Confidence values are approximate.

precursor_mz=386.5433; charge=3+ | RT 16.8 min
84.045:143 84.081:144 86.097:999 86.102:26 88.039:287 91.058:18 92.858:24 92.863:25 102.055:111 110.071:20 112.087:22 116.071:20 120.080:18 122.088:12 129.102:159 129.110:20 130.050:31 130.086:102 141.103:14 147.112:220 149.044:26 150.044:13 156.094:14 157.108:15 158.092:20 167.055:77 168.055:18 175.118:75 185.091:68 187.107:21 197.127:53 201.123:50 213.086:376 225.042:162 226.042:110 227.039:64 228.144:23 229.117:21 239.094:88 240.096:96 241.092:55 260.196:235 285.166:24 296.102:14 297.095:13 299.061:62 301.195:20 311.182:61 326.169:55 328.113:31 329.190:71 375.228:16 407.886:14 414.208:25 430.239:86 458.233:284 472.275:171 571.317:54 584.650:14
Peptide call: RATELDPDIK, probability 99%
Modifications: none; Precursor error: -0.6 ppm; Intensity explained: 75%; Cleavages seen: 7 of 9; Residues the ladder does not order: R1-A2, P7-D8
Marked peaks: 84.045 -> immonium E-18 | 84.081 -> immonium K-17 | 86.097 -> immonium L/I | 88.039 -> immonium D | 102.055 -> immonium E | 112.087 -> immonium R-17 | 122.088 -> y(2)-17^2 | 129.102 -> y(1)-18 | 130.086 -> y(1)-17 | 147.112 -> y(1) | 156.094 -> b(3)-18^2 | 185.091 -> int DP-28 | 201.123 -> int LD-28 | 213.086 -> int DP | 228.144 -> b(2) | 229.117 -> int LD | 260.196 -> y(2) | 301.195 -> a(3) | 311.182 -> b(3)-18 | 326.169 -> int LDP | 328.113 -> int DPD | 329.190 -> b(3) | 430.239 -> a(4) | 458.233 -> b(4) | 472.275 -> y(4) | 571.317 -> b(5)

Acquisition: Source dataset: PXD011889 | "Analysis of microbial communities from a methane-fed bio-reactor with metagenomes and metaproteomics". Protein cleavage by trypsin. Instrument: Q Exactive Plus; fragmentation: HCD.